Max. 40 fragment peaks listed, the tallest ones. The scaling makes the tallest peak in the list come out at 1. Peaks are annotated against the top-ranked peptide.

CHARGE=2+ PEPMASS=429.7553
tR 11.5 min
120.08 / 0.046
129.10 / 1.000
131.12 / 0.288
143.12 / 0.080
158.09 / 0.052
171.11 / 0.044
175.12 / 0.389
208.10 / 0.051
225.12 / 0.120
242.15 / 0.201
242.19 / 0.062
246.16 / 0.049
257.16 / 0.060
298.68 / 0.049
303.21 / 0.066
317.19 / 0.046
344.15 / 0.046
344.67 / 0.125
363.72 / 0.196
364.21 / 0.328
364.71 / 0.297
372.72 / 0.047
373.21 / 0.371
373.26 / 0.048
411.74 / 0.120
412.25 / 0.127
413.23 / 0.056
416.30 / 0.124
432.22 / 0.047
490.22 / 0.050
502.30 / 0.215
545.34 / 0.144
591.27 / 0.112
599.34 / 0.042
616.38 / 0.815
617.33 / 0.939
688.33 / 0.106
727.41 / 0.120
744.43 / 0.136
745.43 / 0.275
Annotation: [(175.12, "y1"), (373.26, "y3"), (502.30, "y4"), (617.33, "y5"), (745.43, "y6"), (373.21, "y6++"), (242.19, "b2"), (158.09, "y1-NH3"), (257.16, "y2-NH3"), (727.41, "y6-H2O"), (364.21, "y6-H2O++"), (364.71, "y6-NH3++"), (344.15, "int. DEV")]
Candidates, best first:
1) LKDEVVR - 99%
Chemical formula: C37H67N11O12; Explained intensity: 43%; Bonds covered: 5 of 6; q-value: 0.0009; Organism: Homo sapiens; Measured neutral mass: 857.496 Da; Stretches of unproven order: none

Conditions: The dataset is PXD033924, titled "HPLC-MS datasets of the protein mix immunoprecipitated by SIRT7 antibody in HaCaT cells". Sampled organism(s): Homo sapiens. The proteins underwent trypsin digestion. Fragmentation was carried out by HCD, with Orbitrap Fusion as the instrument.